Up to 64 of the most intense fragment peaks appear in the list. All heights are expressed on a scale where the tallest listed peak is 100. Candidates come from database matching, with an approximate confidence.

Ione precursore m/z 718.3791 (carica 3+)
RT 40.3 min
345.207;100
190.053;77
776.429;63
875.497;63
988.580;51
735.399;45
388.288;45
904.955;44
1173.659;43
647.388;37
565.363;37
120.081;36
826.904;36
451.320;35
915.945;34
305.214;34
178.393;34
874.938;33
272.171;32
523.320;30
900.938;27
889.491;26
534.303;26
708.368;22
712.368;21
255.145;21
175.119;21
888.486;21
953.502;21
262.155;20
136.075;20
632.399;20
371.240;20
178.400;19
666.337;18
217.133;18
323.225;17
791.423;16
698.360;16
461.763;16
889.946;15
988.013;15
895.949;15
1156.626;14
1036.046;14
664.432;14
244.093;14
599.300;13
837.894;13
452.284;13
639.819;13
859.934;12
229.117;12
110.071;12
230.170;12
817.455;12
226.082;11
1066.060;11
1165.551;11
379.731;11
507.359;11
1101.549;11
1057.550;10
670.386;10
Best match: [Acetyl]-M[Oxidation]ENDK[TMTpro]GQLVELYVPR
ID confidence: confident
PTMs: acetylation on the N-terminus, oxidation on M1 and a TMTpro tag on K5 | Chemical formula: C88[13C]7H154N22[15N]2O30S | Calculated mass: 2152.1159 Da | Order taken from the database: E2-K5, G6-Q7
Annotated peaks: 136.075 (immonium Y), 175.119 (y1+), 190.053 (b1+), 255.145 (y2-NH3+), 272.171 (y2+), 305.214 (whole tag), 371.240 (y3+), 534.303 (y4+), 639.819 (b8++), 647.388 (y5+), 712.368 (precursor-H2O+++), 776.429 (y6+), 791.423 (internal ENDK[TMTpro]), 875.497 (y7+), 988.580 (y8+), 1101.549 (b7-CH4SO+), 1156.626 (y10-NH3+), 1165.551 (b7+), 1173.659 (y10+)

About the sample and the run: Sample organism: Saccharomyces cerevisiae. Recorded for this sample: strain: W303; material: cells; genotype: wild type; medium: YEPD (yeast extract, peptone, glucose); method: TMT isobaric labelling. Protease used: trypsin. MS/MS fragmentation: HCD.